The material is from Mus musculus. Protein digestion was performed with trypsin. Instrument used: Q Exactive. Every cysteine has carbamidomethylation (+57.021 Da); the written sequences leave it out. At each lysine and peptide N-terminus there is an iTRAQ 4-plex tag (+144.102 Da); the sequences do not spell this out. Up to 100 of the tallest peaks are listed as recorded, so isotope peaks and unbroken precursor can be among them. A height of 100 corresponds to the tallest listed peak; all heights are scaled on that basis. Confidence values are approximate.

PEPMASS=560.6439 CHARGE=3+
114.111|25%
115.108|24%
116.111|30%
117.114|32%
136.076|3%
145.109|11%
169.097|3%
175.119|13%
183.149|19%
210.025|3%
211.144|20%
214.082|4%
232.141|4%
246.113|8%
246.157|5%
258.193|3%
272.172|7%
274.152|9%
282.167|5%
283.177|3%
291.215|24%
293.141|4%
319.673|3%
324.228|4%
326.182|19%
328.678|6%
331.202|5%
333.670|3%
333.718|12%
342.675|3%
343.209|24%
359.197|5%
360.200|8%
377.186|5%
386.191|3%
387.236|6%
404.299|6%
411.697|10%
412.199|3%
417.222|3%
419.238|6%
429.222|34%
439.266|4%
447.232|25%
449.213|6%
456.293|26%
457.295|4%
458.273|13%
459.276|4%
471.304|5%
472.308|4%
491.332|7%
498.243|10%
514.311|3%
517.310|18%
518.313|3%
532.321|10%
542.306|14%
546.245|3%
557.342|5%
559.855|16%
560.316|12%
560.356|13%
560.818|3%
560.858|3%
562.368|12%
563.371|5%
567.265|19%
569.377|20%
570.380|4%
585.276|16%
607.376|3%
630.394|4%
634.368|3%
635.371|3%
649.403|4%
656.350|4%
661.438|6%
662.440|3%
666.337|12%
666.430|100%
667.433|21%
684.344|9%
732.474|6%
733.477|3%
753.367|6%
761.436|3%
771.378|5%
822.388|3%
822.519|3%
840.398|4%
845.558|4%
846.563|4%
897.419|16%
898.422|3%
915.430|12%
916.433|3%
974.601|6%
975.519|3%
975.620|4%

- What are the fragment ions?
  114.111	reporter ion
115.108	reporter ion
116.111	reporter ion
117.114	reporter ion
145.109	intact tag
169.097	int. PA
175.119	y1+
183.149	int. PL-CO
211.144	int. PL
246.157	y2+
282.167	b1+
293.141	b4++
324.228	int. PLL
326.182	y3-NH3+
333.670	b5-H2O++
333.718	y6++
342.675	b5++
343.209	y3+
377.186	b6-H2O++
386.191	b6++
439.266	y4-NH3+
449.213	b8-H2O++
456.293	y4+
457.295	y4+ isotope
498.243	b3+
567.265	b4-H2O+
569.377	y5+
570.380	y5+ isotope
585.276	b4+
649.403	y6-NH3+
656.350	a5+
666.337	b5-H2O+
666.430	y6+
667.433	y6+ isotope
684.344	b5+
753.367	b6-H2O+
771.378	b6+
822.519	y8+
840.398	b7-H2O+
897.419	b8-H2O+
898.422	b8-H2O+ isotope
915.430	b8+
916.433	b8+ isotope

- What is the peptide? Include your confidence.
  1. HSESVSSGVPLLPAR - 0.99

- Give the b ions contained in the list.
  b1, b3, b4, b5, b6 and b8.

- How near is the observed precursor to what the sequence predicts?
  The calculated m/z comes out at 560.6447, for an error of -1.5 ppm.